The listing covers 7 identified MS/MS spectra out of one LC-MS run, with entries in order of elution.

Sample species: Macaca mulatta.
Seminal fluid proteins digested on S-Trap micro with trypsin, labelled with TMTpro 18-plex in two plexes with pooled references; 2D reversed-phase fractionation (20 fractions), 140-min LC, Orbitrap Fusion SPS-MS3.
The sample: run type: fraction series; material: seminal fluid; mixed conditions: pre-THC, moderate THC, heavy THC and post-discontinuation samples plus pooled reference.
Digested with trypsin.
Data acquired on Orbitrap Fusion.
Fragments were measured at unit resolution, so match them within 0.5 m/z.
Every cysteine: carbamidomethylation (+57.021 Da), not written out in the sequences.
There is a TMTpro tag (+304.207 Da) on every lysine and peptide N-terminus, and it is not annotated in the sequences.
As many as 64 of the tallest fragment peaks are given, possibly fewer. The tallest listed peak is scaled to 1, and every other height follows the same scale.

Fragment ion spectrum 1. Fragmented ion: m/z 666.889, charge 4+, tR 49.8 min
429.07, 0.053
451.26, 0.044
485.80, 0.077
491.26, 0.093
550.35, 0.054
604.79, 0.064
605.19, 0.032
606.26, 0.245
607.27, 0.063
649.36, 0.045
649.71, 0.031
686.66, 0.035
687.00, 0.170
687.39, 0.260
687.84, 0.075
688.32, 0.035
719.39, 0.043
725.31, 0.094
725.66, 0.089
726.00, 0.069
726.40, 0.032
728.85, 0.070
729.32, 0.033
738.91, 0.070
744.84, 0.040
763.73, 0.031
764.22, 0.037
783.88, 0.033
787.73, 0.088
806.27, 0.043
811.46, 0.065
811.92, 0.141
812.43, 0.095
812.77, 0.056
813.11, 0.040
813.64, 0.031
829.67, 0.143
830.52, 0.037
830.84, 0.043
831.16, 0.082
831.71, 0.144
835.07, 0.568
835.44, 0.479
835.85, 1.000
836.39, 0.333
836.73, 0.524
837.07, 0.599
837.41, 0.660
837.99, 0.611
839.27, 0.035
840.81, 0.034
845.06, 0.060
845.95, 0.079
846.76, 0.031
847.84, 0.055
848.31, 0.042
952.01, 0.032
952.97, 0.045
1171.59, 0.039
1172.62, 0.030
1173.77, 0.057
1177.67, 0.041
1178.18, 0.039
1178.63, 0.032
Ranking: {"ADDLGKGGNEESKK": 0.90}
Precursor neutral mass: 2663.527 Da
Identified fragments:
429.07, 0.053 (?)
451.26, 0.044 (y1)
485.80, 0.077 (?)
491.26, 0.093 (b2)
550.35, 0.054 (?)
604.79, 0.064 (?)
605.19, 0.032 (?)
606.26, 0.245 (b3)
607.27, 0.063 (b3 iso1)
649.36, 0.045 (?)
649.71, 0.031 (?)
686.66, 0.035 (?)
687.00, 0.170 (?)
687.39, 0.260 (y11 3+)
687.84, 0.075 (?)
688.32, 0.035 (?)
719.39, 0.043 (b4)
725.31, 0.094 (?)
725.66, 0.089 (y12 3+)
726.00, 0.069 (?)
726.40, 0.032 (?)
728.85, 0.070 (?)
729.32, 0.033 (?)
738.91, 0.070 (?)
744.84, 0.040 (?)
763.73, 0.031 (?)
764.22, 0.037 (?)
783.88, 0.033 (?)
787.73, 0.088 (?)
806.27, 0.043 (?)
811.46, 0.065 (?)
811.92, 0.141 (?)
812.43, 0.095 (?)
812.77, 0.056 (?)
813.11, 0.040 (?)
813.64, 0.031 (?)
829.67, 0.143 (?)
830.52, 0.037 (?)
830.84, 0.043 (?)
831.16, 0.082 (?)
831.71, 0.144 (?)
835.07, 0.568 (?)
835.44, 0.479 (?)
835.85, 1.000 (?)
836.39, 0.333 (?)
836.73, 0.524 (?)
837.07, 0.599 (?)
837.41, 0.660 (?)
837.99, 0.611 (?)
839.27, 0.035 (?)
840.81, 0.034 (?)
845.06, 0.060 (?)
845.95, 0.079 (?)
846.76, 0.031 (?)
847.84, 0.055 (?)
848.31, 0.042 (?)
952.01, 0.032 (?)
952.97, 0.045 (?)
1171.59, 0.039 (?)
1172.62, 0.030 (?)
1173.77, 0.057 (?)
1177.67, 0.041 (?)
1178.18, 0.039 (?)
1178.63, 0.032 (?)

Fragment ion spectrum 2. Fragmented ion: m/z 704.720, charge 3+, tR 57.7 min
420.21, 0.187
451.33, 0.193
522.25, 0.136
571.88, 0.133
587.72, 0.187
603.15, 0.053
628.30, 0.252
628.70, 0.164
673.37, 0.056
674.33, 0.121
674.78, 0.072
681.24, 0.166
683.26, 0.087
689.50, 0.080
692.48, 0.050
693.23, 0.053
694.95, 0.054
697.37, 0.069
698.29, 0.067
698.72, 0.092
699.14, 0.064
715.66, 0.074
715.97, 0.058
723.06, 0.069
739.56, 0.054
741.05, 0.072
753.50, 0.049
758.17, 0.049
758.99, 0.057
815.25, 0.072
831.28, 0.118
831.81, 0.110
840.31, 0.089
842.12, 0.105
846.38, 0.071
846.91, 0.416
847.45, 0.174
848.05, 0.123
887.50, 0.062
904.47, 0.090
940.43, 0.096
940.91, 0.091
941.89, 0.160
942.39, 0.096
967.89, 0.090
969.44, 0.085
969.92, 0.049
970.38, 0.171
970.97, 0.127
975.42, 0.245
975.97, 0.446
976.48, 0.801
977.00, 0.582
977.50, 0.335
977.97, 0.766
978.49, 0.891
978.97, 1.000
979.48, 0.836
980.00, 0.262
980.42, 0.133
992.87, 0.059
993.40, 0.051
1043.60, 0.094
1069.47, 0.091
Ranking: {"DGGFCEVCKK": 0.90}
Precursor neutral mass: 2111.138 Da
Identified fragments:
420.21, 0.187 (b1)
451.33, 0.193 (y1)
522.25, 0.136 (y3 2+)
571.88, 0.133 (y4 2+)
587.72, 0.187 (?)
603.15, 0.053 (?)
628.30, 0.252 (?)
628.70, 0.164 (?)
673.37, 0.056 (?)
674.33, 0.121 (?)
674.78, 0.072 (?)
681.24, 0.166 (b4)
683.26, 0.087 (?)
689.50, 0.080 (?)
692.48, 0.050 (?)
693.23, 0.053 (?)
694.95, 0.054 (?)
697.37, 0.069 (?)
698.29, 0.067 (?)
698.72, 0.092 (precursor-H2O 3+)
699.14, 0.064 (?)
715.66, 0.074 (?)
715.97, 0.058 (?)
723.06, 0.069 (?)
739.56, 0.054 (?)
741.05, 0.072 (?)
753.50, 0.049 (?)
758.17, 0.049 (?)
758.99, 0.057 (?)
815.25, 0.072 (?)
831.28, 0.118 (b9 2+)
831.81, 0.110 (?)
840.31, 0.089 (?)
842.12, 0.105 (?)
846.38, 0.071 (?)
846.91, 0.416 (y9 2+)
847.45, 0.174 (?)
848.05, 0.123 (?)
887.50, 0.062 (?)
904.47, 0.090 (?)
940.43, 0.096 (?)
940.91, 0.091 (?)
941.89, 0.160 (?)
942.39, 0.096 (?)
967.89, 0.090 (?)
969.44, 0.085 (?)
969.92, 0.049 (?)
970.38, 0.171 (b6)
970.97, 0.127 (?)
975.42, 0.245 (?)
975.97, 0.446 (?)
976.48, 0.801 (?)
977.00, 0.582 (?)
977.50, 0.335 (?)
977.97, 0.766 (?)
978.49, 0.891 (?)
978.97, 1.000 (?)
979.48, 0.836 (?)
980.00, 0.262 (?)
980.42, 0.133 (?)
992.87, 0.059 (?)
993.40, 0.051 (?)
1043.60, 0.094 (y3)
1069.47, 0.091 (b7)

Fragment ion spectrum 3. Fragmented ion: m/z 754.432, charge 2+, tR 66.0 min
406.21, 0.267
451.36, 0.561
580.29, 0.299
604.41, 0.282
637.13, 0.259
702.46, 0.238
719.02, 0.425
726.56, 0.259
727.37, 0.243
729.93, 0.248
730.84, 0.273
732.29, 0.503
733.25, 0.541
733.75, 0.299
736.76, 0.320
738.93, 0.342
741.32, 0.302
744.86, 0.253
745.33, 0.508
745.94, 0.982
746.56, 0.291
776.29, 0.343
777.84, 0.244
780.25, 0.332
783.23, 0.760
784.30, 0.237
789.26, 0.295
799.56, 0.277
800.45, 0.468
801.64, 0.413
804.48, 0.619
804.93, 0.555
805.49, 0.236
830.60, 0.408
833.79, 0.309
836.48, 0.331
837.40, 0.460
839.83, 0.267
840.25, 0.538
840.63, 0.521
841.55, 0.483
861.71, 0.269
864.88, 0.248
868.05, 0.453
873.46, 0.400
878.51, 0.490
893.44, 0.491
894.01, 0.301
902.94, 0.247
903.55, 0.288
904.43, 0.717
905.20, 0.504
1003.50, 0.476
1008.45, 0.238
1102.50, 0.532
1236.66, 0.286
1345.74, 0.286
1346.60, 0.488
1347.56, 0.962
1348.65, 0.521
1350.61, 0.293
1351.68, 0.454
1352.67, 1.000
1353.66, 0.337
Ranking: {"TVVQYLNNPR": 0.99}
Precursor neutral mass: 1506.849 Da
Identified fragments:
406.21, 0.267 (b1)
451.36, 0.561 (?)
580.29, 0.299 (?)
604.41, 0.282 (b3)
637.13, 0.259 (?)
702.46, 0.238 (?)
719.02, 0.425 (?)
726.56, 0.259 (?)
727.37, 0.243 (?)
729.93, 0.248 (?)
730.84, 0.273 (?)
732.29, 0.503 (b4)
733.25, 0.541 (?)
733.75, 0.299 (?)
736.76, 0.320 (?)
738.93, 0.342 (?)
741.32, 0.302 (?)
744.86, 0.253 (?)
745.33, 0.508 (precursor-H2O 2+)
745.94, 0.982 (?)
746.56, 0.291 (?)
776.29, 0.343 (y6)
777.84, 0.244 (?)
780.25, 0.332 (?)
783.23, 0.760 (?)
784.30, 0.237 (?)
789.26, 0.295 (?)
799.56, 0.277 (?)
800.45, 0.468 (?)
801.64, 0.413 (?)
804.48, 0.619 (?)
804.93, 0.555 (?)
805.49, 0.236 (?)
830.60, 0.408 (?)
833.79, 0.309 (?)
836.48, 0.331 (?)
837.40, 0.460 (?)
839.83, 0.267 (?)
840.25, 0.538 (?)
840.63, 0.521 (?)
841.55, 0.483 (?)
861.71, 0.269 (?)
864.88, 0.248 (?)
868.05, 0.453 (?)
873.46, 0.400 (?)
878.51, 0.490 (?)
893.44, 0.491 (?)
894.01, 0.301 (?)
902.94, 0.247 (?)
903.55, 0.288 (?)
904.43, 0.717 (y7)
905.20, 0.504 (?)
1003.50, 0.476 (y8)
1008.45, 0.238 (b6)
1102.50, 0.532 (y9)
1236.66, 0.286 (b8)
1345.74, 0.286 (?)
1346.60, 0.488 (?)
1347.56, 0.962 (?)
1348.65, 0.521 (?)
1350.61, 0.293 (?)
1351.68, 0.454 (?)
1352.67, 1.000 (?)
1353.66, 0.337 (?)

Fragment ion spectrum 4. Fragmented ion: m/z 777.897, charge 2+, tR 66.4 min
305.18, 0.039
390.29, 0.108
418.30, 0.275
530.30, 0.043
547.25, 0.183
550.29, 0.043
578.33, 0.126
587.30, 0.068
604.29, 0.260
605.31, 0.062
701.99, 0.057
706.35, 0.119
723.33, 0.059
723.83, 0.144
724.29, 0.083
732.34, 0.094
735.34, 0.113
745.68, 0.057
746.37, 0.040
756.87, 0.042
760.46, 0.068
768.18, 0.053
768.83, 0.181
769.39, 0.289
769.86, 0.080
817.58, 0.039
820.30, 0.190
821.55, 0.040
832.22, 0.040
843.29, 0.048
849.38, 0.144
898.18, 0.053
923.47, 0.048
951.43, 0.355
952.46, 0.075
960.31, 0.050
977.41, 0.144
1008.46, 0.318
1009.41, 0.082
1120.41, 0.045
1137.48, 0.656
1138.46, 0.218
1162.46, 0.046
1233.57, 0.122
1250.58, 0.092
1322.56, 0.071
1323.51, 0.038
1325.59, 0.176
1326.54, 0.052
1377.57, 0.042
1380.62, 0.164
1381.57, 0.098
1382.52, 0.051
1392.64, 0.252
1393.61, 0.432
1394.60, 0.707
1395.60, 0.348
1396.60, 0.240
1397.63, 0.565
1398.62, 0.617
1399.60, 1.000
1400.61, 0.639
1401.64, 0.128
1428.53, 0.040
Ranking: {"LCQNMGPGAFR": 0.99}
Precursor neutral mass: 1553.779 Da
Identified fragments:
305.18, 0.039 (y2-NH3)
390.29, 0.108 (a1)
418.30, 0.275 (b1)
530.30, 0.043 (y5-NH3)
547.25, 0.183 (y5)
550.29, 0.043 (a2)
578.33, 0.126 (b2)
587.30, 0.068 (y6-NH3)
604.29, 0.260 (y6)
605.31, 0.062 (y6 iso1)
701.99, 0.057 (?)
706.35, 0.119 (b3)
723.33, 0.059 (?)
723.83, 0.144 (?)
724.29, 0.083 (?)
732.34, 0.094 (?)
735.34, 0.113 (y7)
745.68, 0.057 (?)
746.37, 0.040 (?)
756.87, 0.042 (?)
760.46, 0.068 (?)
768.18, 0.053 (?)
768.83, 0.181 (precursor-H2O 2+)
769.39, 0.289 (?)
769.86, 0.080 (?)
817.58, 0.039 (?)
820.30, 0.190 (b4)
821.55, 0.040 (?)
832.22, 0.040 (?)
843.29, 0.048 (?)
849.38, 0.144 (y8)
898.18, 0.053 (?)
923.47, 0.048 (a5)
951.43, 0.355 (b5)
952.46, 0.075 (b5 iso1)
960.31, 0.050 (y9-NH3)
977.41, 0.144 (y9)
1008.46, 0.318 (b6)
1009.41, 0.082 (b6 iso1)
1120.41, 0.045 (y10-NH3)
1137.48, 0.656 (y10)
1138.46, 0.218 (y10 iso1)
1162.46, 0.046 (b8)
1233.57, 0.122 (b9)
1250.58, 0.092 (?)
1322.56, 0.071 (?)
1323.51, 0.038 (?)
1325.59, 0.176 (?)
1326.54, 0.052 (?)
1377.57, 0.042 (?)
1380.62, 0.164 (b10)
1381.57, 0.098 (b10 iso1)
1382.52, 0.051 (?)
1392.64, 0.252 (?)
1393.61, 0.432 (?)
1394.60, 0.707 (?)
1395.60, 0.348 (?)
1396.60, 0.240 (?)
1397.63, 0.565 (?)
1398.62, 0.617 (?)
1399.60, 1.000 (?)
1400.61, 0.639 (?)
1401.64, 0.128 (?)
1428.53, 0.040 (?)

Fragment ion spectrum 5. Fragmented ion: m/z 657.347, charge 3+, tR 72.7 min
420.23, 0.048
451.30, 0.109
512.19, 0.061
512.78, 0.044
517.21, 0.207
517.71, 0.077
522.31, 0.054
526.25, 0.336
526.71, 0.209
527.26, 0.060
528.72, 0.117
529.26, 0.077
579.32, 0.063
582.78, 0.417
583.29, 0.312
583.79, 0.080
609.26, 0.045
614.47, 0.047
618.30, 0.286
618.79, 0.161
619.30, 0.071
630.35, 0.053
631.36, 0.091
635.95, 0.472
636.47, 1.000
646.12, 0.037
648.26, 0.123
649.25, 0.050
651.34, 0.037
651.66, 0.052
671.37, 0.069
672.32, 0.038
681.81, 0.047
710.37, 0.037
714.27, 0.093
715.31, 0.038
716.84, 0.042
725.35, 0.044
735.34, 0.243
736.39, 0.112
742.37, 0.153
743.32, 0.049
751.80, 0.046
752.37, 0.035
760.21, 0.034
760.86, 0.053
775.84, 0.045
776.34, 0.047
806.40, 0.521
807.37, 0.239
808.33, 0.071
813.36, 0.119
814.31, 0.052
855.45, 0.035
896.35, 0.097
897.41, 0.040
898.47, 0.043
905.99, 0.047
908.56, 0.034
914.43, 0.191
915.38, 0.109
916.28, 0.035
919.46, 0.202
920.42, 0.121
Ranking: {"DMYVTHLASGM[Oxidation]LGVR": 0.99}
Precursor neutral mass: 1969.019 Da
Identified fragments:
420.23, 0.048 (b1)
451.30, 0.109 (y9-H2O 2+)
512.19, 0.061 (?)
512.78, 0.044 (?)
517.21, 0.207 (?)
517.71, 0.077 (?)
522.31, 0.054 (?)
526.25, 0.336 (b6 2+)
526.71, 0.209 (?)
527.26, 0.060 (?)
528.72, 0.117 (y10 2+)
529.26, 0.077 (?)
579.32, 0.063 (y11 2+)
582.78, 0.417 (b7 2+)
583.29, 0.312 (?)
583.79, 0.080 (?)
609.26, 0.045 (?)
614.47, 0.047 (?)
618.30, 0.286 (b8 2+)
618.79, 0.161 (?)
619.30, 0.071 (?)
630.35, 0.053 (?)
631.36, 0.091 (y6-NH3)
635.95, 0.472 (?)
636.47, 1.000 (?)
646.12, 0.037 (?)
648.26, 0.123 (y6)
649.25, 0.050 (y6 iso1)
651.34, 0.037 (?)
651.66, 0.052 (?)
671.37, 0.069 (?)
672.32, 0.038 (?)
681.81, 0.047 (?)
710.37, 0.037 (y13 2+)
714.27, 0.093 (b3)
715.31, 0.038 (b3 iso1)
716.84, 0.042 (?)
725.35, 0.044 (?)
735.34, 0.243 (y7)
736.39, 0.112 (y7 iso1)
742.37, 0.153 (?)
743.32, 0.049 (?)
751.80, 0.046 (?)
752.37, 0.035 (?)
760.21, 0.034 (?)
760.86, 0.053 (?)
775.84, 0.045 (y14 2+)
776.34, 0.047 (?)
806.40, 0.521 (y8)
807.37, 0.239 (y8 iso1)
808.33, 0.071 (?)
813.36, 0.119 (b4)
814.31, 0.052 (b4 iso1)
855.45, 0.035 (?)
896.35, 0.097 (b5-H2O)
897.41, 0.040 (b5-H2O iso1)
898.47, 0.043 (?)
905.99, 0.047 (?)
908.56, 0.034 (?)
914.43, 0.191 (b5)
915.38, 0.109 (b5 iso1)
916.28, 0.035 (?)
919.46, 0.202 (y9)
920.42, 0.121 (y9 iso1)

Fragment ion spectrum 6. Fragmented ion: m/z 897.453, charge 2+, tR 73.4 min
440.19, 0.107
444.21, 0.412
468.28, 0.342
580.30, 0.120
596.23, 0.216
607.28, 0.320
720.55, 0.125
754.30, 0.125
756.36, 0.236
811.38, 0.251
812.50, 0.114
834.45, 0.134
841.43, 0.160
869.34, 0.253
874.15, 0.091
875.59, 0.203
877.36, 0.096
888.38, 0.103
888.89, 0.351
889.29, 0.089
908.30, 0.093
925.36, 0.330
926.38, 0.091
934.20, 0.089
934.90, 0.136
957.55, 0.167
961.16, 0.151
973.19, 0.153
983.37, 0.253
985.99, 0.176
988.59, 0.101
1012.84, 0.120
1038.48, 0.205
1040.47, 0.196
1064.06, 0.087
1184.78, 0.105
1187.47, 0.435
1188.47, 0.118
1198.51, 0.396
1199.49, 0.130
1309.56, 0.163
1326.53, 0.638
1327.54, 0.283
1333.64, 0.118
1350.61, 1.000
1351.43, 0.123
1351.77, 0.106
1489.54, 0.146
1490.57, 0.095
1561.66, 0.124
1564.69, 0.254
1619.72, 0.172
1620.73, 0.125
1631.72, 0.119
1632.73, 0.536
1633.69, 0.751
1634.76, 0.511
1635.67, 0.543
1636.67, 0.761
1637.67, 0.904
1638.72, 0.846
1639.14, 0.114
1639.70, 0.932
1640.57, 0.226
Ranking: {"YQCINGFYPATR": 0.99}
Precursor neutral mass: 1792.891 Da
Identified fragments:
440.19, 0.107 (a1)
444.21, 0.412 (y4)
468.28, 0.342 (b1)
580.30, 0.120 (?)
596.23, 0.216 (b2)
607.28, 0.320 (y5)
720.55, 0.125 (?)
754.30, 0.125 (y6)
756.36, 0.236 (b3)
811.38, 0.251 (y7)
812.50, 0.114 (y7 iso1)
834.45, 0.134 (?)
841.43, 0.160 (a4)
869.34, 0.253 (b4)
874.15, 0.091 (?)
875.59, 0.203 (?)
877.36, 0.096 (?)
888.38, 0.103 (?)
888.89, 0.351 (precursor-H2O 2+)
889.29, 0.089 (?)
908.30, 0.093 (?)
925.36, 0.330 (y8)
926.38, 0.091 (y8 iso1)
934.20, 0.089 (?)
934.90, 0.136 (?)
957.55, 0.167 (?)
961.16, 0.151 (?)
973.19, 0.153 (?)
983.37, 0.253 (b5)
985.99, 0.176 (?)
988.59, 0.101 (?)
1012.84, 0.120 (?)
1038.48, 0.205 (y9)
1040.47, 0.196 (b6)
1064.06, 0.087 (?)
1184.78, 0.105 (?)
1187.47, 0.435 (b7)
1188.47, 0.118 (b7 iso1)
1198.51, 0.396 (y10)
1199.49, 0.130 (y10 iso1)
1309.56, 0.163 (y11-NH3)
1326.53, 0.638 (y11)
1327.54, 0.283 (y11 iso1)
1333.64, 0.118 (b8-NH3)
1350.61, 1.000 (b8)
1351.43, 0.123 (b8 iso1)
1351.77, 0.106 (?)
1489.54, 0.146 (?)
1490.57, 0.095 (?)
1561.66, 0.124 (?)
1564.69, 0.254 (?)
1619.72, 0.172 (b11)
1620.73, 0.125 (b11 iso1)
1631.72, 0.119 (?)
1632.73, 0.536 (?)
1633.69, 0.751 (?)
1634.76, 0.511 (?)
1635.67, 0.543 (?)
1636.67, 0.761 (?)
1637.67, 0.904 (?)
1638.72, 0.846 (?)
1639.14, 0.114 (?)
1639.70, 0.932 (?)
1640.57, 0.226 (?)

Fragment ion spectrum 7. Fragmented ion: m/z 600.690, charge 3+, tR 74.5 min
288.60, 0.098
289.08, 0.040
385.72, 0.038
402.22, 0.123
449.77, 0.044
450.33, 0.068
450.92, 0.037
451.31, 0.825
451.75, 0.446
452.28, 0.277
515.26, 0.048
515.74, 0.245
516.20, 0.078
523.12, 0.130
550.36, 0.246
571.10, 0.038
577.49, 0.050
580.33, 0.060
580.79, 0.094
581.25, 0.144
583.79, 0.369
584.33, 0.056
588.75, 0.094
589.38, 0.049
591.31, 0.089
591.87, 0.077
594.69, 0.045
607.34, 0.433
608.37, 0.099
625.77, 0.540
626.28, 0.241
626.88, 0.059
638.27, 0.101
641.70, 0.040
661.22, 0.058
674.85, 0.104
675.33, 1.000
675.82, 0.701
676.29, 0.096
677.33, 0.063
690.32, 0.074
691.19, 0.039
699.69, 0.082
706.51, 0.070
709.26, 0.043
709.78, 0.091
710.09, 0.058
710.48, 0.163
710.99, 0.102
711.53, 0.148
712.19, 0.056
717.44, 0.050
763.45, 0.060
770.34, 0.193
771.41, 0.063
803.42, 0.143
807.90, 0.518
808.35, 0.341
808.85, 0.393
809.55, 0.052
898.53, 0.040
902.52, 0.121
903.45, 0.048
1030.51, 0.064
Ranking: {"NAAEIVQYGVK": 0.99}
Precursor neutral mass: 1799.048 Da
Identified fragments:
288.60, 0.098 (?)
289.08, 0.040 (?)
385.72, 0.038 (y4 2+)
402.22, 0.123 (b5 2+)
449.77, 0.044 (y5 2+)
450.33, 0.068 (?)
450.92, 0.037 (?)
451.31, 0.825 (y1)
451.75, 0.446 (b6 2+)
452.28, 0.277 (?)
515.26, 0.048 (?)
515.74, 0.245 (b7 2+)
516.20, 0.078 (?)
523.12, 0.130 (?)
550.36, 0.246 (y2)
571.10, 0.038 (?)
577.49, 0.050 (?)
580.33, 0.060 (?)
580.79, 0.094 (?)
581.25, 0.144 (?)
583.79, 0.369 (?)
584.33, 0.056 (?)
588.75, 0.094 (?)
589.38, 0.049 (y3-H2O)
591.31, 0.089 (?)
591.87, 0.077 (?)
594.69, 0.045 (?)
607.34, 0.433 (y3)
608.37, 0.099 (y3 iso1)
625.77, 0.540 (b9 2+)
626.28, 0.241 (?)
626.88, 0.059 (?)
638.27, 0.101 (?)
641.70, 0.040 (?)
661.22, 0.058 (?)
674.85, 0.104 (?)
675.33, 1.000 (b10 2+)
675.82, 0.701 (?)
676.29, 0.096 (?)
677.33, 0.063 (?)
690.32, 0.074 (b4)
691.19, 0.039 (b4 iso1)
699.69, 0.082 (?)
706.51, 0.070 (?)
709.26, 0.043 (?)
709.78, 0.091 (?)
710.09, 0.058 (?)
710.48, 0.163 (?)
710.99, 0.102 (?)
711.53, 0.148 (?)
712.19, 0.056 (?)
717.44, 0.050 (?)
763.45, 0.060 (?)
770.34, 0.193 (y4)
771.41, 0.063 (y4 iso1)
803.42, 0.143 (b5)
807.90, 0.518 (?)
808.35, 0.341 (?)
808.85, 0.393 (?)
809.55, 0.052 (?)
898.53, 0.040 (y5)
902.52, 0.121 (b6)
903.45, 0.048 (b6 iso1)
1030.51, 0.064 (b7)